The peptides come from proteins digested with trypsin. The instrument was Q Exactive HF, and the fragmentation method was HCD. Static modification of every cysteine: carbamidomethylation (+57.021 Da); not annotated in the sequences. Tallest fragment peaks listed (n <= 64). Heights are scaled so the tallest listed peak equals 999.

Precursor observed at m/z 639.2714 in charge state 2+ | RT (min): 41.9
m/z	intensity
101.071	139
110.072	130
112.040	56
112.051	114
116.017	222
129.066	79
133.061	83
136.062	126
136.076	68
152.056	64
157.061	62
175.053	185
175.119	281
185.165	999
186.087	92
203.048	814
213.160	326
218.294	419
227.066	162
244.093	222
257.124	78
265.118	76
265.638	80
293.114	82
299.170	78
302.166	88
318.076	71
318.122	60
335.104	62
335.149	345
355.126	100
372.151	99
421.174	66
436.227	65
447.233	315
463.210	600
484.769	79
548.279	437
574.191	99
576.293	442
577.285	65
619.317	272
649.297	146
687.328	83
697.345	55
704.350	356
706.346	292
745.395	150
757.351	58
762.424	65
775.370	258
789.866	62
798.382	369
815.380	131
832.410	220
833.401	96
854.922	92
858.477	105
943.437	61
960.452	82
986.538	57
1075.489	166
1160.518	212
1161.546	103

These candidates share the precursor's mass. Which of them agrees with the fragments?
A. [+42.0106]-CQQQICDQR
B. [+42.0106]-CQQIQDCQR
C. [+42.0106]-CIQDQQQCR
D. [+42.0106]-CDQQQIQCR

[+42.0106]-CDQQQIQCR, labeled D. Matching b and y ions: 3 for A, 4 for B, 5 for C and 10 for D.

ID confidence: firm
Peak annotations:
y1: 175.119
y2: 335.149
y3: 463.210
y4: 576.293
y5: 704.350
y6: 832.410
y8: 1075.489
b1: 203.048
b2: 318.076
b4: 574.191
y2-NH3: 318.122
y5-NH3: 687.328
y6-NH3: 815.380
y7-NH3: 943.437
a1: 175.053
int DQQ: 372.151
imm(Q): 101.071